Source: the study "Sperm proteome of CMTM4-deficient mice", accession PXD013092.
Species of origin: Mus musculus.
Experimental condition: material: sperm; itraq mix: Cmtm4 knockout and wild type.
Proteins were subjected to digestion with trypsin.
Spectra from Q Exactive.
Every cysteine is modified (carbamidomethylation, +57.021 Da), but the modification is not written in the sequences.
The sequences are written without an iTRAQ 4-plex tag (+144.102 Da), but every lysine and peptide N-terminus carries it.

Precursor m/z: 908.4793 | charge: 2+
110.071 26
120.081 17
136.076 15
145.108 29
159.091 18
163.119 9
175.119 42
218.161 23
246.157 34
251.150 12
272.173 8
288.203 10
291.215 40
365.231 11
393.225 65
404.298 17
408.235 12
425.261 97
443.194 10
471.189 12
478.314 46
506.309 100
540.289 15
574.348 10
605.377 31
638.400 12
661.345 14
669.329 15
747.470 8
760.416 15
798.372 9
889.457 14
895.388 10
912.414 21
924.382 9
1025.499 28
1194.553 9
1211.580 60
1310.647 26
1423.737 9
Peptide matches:
1. TFLVWINEEDHLR | 99%
Modified residues: only the fixed ones; Elemental formula: C81[13C]3H126N21[15N]O23; Monoisotopic mass: 1814.9437 Da; Bond coverage: 12 of 12; Precursor neutral mass: 1814.944 Da; Order taken from the database: none
What each peak is:
ion	m/z
imm. H	110.071
imm. F	120.081
whole tag	145.108
imm. W	159.091
y1	175.119
a1	218.161
b1	246.157
internal HL	251.150
y2	288.203
a2	365.231
b2	393.225
y3-NH3	408.235
y3	425.261
a3	478.314
b3	506.309
y4	540.289
b4	605.377
y5	669.329
y6	798.372
y7-NH3	895.388
y7	912.414
y8	1025.499
y9-NH3	1194.553
y9	1211.580
y10	1310.647
y11	1423.737